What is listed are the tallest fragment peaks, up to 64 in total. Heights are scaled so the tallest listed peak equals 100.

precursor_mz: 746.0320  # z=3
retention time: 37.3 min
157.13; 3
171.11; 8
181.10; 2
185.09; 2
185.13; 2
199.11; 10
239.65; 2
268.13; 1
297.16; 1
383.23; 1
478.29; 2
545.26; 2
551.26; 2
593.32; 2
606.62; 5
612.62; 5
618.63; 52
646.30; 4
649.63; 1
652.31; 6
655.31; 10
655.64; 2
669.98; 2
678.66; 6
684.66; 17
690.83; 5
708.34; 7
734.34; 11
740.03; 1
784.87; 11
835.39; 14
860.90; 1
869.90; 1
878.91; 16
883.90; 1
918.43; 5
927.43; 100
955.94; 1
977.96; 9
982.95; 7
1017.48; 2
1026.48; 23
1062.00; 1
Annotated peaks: 478.29 = y3 +RFR; 239.65 = y3²⁺; 593.32 = y4 +D; 297.16 = y4²⁺; 708.34 = y5 +D; 655.31 = y12²⁺; 690.83 = y13²⁺ +A; 734.34 = y14²⁺ +S; 784.87 = y15²⁺ +T; 835.39 = y16²⁺ +T; 878.91 = y17²⁺ +S; 927.43 = y18²⁺ +P; 977.96 = y19²⁺ +T; 652.31 = y19³⁺; 1026.48 = y20²⁺ +P; 684.66 = y20³⁺; 1062.00 = y21²⁺ +A; 185.13 = b2 +LA; 383.23 = b4 +PT; 646.30 = y12-H2O²⁺; 869.90 = y17-H2O²⁺; 918.43 = y18-H2O²⁺; 1017.48 = y20-H2O²⁺; 157.13 = a2; 740.03 = precursor-H2O³⁺; 171.11 = int. PT-CO; 181.10 = int. PT-H2O; 185.09 = int. PS; 199.11 = int. PT; 545.26 = int. PSTTSA
Peptide: LAPTPSTTSAPSSTGTADDRFR (99%)
Mods: none; Monoisotopic mass: 2235.0768 Da; Precursor error: -1.2 ppm; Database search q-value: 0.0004; Source protein: CPSF A subunit region-domain containing protein (FGENESH: predicted gene_6.2, A0A0K3CBU2); Protein positions: 586-607; Taxon: Rhodotorula toruloides; Measured neutral mass: 2235.074 Da; Order taken from the database: P11-A17, R20-R22

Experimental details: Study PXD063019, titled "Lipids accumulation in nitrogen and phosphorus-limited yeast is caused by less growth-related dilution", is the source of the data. Species in the dataset: Yarrowia lipolytica and Rhodotorula toruloides. Recorded for this sample: strain: IFO0880; material: cells; method: label-free data-dependent acquisition, Orbitrap Fusion Lumos. Digested with trypsin. Fragmented using HCD.